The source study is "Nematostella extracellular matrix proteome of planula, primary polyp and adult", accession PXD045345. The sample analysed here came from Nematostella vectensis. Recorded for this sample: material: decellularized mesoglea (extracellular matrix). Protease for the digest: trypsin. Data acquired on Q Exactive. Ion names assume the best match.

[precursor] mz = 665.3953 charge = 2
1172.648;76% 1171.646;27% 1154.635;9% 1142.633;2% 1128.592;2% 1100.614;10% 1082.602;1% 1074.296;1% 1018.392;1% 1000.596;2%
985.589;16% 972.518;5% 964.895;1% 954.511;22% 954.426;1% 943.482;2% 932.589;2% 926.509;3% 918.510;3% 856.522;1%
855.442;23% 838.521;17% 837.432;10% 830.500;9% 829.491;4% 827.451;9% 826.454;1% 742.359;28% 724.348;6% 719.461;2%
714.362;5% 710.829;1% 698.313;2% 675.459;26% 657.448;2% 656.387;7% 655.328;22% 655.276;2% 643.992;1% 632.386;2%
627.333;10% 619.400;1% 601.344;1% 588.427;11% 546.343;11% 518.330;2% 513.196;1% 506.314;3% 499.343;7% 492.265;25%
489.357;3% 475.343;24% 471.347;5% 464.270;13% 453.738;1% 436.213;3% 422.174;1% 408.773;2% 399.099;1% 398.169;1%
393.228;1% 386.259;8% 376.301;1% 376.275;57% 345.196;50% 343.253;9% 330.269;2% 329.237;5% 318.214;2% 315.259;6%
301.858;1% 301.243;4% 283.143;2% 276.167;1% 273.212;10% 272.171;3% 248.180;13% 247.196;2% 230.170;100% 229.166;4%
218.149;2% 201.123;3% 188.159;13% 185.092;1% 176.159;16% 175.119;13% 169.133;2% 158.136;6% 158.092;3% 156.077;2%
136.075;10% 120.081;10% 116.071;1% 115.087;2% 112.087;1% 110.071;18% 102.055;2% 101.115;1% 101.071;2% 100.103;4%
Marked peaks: tag ion 230.170, y1 376.275, b1 345.196, b4 742.359, y4 675.459, b2 492.265, y2 475.343, b5 855.442, b3 655.328, b6 954.511, y5 838.521, y6 985.589, a2 464.270, y3 588.427, a3 627.333, imm F 120.081, b5-H2O 837.432, imm Y 136.075, a5 827.451, parent-H2O^2 656.387, b4-H2O 724.348, a4 714.362, internal SL 201.123, y4-H2O 657.448, internal FYS 398.169
Interpretation: (tmt)-DFYSLVK(tmt), probability 0.99
PTMs: a TMT 6/10/11-plex tag on the N-terminus and a TMT 6/10/11-plex tag on K7
Calculated monoisotopic mass: 1328.7746 Da
Mass error: +1.1 ppm
Cleavages seen: 6 of 6
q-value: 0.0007
Residues whose order the peaks leave open: none